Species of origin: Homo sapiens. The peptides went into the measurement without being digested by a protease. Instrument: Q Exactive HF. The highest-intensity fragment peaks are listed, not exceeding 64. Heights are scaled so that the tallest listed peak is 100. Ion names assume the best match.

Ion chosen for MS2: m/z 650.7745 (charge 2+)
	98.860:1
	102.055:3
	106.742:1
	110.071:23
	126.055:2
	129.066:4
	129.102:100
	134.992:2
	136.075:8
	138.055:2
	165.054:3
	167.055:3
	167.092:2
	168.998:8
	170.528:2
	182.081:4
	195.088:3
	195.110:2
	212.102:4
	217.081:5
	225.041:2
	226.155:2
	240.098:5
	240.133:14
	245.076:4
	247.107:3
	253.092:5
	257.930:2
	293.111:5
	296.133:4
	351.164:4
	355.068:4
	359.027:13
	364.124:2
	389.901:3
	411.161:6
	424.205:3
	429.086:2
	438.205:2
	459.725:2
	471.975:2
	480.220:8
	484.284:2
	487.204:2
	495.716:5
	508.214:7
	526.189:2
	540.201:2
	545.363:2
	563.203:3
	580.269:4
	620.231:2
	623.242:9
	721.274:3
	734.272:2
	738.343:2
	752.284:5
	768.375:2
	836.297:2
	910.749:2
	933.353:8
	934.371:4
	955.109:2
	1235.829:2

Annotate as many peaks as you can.
102.055 imm. E; 110.071 imm. H; 136.075 imm. Y; 182.081 y1; 212.102 a2; 240.098 b2; 293.111 y2-H2O; 296.133 internal-TGH; 351.164 b3-NH3; 411.161 internal-DTGH; 438.205 b8^2+; 487.204 b9-NH3^2+; 495.716 b9^2+; 508.214 internal-PDTGH; 563.203 y4; 580.269 b5; 620.231 y5; 623.242 internal-PDTGHD; 721.274 y6; 738.343 b7; 836.297 y7; 933.353 y8

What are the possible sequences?
[-17.0265]-QQKPDTGHDEY
Conf.: 99%

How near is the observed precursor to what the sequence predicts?
m/z calculated: 650.7757. Resulting error: -1.8 ppm.

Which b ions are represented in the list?
b2, b5, b7, b8 and b9.